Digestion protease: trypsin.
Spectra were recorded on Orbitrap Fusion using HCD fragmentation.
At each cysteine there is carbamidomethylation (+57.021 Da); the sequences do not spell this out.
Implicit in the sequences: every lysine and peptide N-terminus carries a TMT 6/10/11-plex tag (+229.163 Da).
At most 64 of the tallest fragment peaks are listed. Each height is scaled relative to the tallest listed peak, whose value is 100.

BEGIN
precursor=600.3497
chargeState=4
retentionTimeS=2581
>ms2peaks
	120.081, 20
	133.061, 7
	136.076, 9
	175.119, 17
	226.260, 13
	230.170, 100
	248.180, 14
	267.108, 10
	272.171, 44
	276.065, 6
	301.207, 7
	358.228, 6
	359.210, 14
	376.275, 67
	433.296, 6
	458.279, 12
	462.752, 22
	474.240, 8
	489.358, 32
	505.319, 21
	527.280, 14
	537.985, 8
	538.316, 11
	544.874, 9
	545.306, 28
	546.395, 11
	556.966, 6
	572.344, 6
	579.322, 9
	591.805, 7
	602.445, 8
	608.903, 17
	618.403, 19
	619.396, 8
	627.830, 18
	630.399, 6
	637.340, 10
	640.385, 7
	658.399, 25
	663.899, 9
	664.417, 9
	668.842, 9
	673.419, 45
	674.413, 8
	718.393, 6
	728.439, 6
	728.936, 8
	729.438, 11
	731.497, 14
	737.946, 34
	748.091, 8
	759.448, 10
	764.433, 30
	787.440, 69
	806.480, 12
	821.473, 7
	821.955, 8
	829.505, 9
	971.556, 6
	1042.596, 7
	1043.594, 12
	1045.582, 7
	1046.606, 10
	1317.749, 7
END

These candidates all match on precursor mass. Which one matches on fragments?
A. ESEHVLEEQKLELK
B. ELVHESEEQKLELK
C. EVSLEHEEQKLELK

The answer is C.

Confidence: 0.99
Peak labels:
intact tag	230.170
EH internal	267.108
b1	359.210
y1	376.275
b2	458.279
b6²⁺	462.752
y2	489.358
b7²⁺	527.280
y9³⁺	537.985
y9³⁺ M+1	538.316
y5²⁺	544.874
b3	545.306
b8²⁺	591.805
y6²⁺	608.903
y3	618.403
a4	630.399
b12³⁺	637.340
b4-H2O	640.385
b4	658.399
y7-H2O²⁺	664.417
y7²⁺	673.419
y8-H2O²⁺	728.936
y8-NH3²⁺	729.438
y4	731.497
y8²⁺	737.946
a5	759.448
b5	787.440
y9²⁺	806.480